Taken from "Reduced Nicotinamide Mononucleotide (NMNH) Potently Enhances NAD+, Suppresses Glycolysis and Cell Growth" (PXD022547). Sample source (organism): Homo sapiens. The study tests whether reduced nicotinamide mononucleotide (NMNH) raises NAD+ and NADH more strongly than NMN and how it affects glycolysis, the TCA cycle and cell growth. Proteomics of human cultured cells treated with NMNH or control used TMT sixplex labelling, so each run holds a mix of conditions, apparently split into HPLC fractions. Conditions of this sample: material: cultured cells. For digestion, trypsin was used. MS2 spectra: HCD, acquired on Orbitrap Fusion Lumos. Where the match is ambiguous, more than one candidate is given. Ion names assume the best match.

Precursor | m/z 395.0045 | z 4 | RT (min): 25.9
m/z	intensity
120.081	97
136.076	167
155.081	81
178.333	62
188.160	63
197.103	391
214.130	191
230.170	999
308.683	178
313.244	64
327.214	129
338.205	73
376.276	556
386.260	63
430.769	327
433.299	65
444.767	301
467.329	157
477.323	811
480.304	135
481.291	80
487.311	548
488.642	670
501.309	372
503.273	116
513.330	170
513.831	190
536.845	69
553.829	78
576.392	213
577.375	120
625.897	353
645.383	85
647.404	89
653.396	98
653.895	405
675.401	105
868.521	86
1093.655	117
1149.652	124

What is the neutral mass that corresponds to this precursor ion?
1575.989 Da, i.e. (m/z − 1.00728) × 4.

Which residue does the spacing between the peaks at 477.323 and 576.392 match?
The match is valine (V): gap 99.069, residue mass 99.068.

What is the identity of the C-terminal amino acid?
Lysine [K].

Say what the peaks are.
y1 +K(tmt) 376.28; y2 +T 477.32; y3 +V 576.39; y4++ +K(tmt) 467.33; y6++ +GY 577.38; y7++ +P 625.90; y9+++ +GR 488.64; b3 +IGR 327.21; b5 +PG 481.29; b7++ +YK(tmt) 501.31; internal PG 155.08; internal GR 214.13; internal PGYK(tmt) 675.40; imm(Y) 136.08; intact tag 230.17

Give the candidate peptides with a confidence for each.
IGRPGYK(tmt)VTK(tmt)
Posterior probability: 0.99
Other contenders: n/a

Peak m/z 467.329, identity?
The ion y4++ accounts for m/z 467.329: the last 4 residues (KVTK), charge 2+.

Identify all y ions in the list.
y1, y2, y3, y4, y6, y7 and y9.

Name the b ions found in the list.
b3, b5 and b7.

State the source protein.
Splicing factor 3A subunit 2 (SF3A2, Q15428), residues 112 to 121.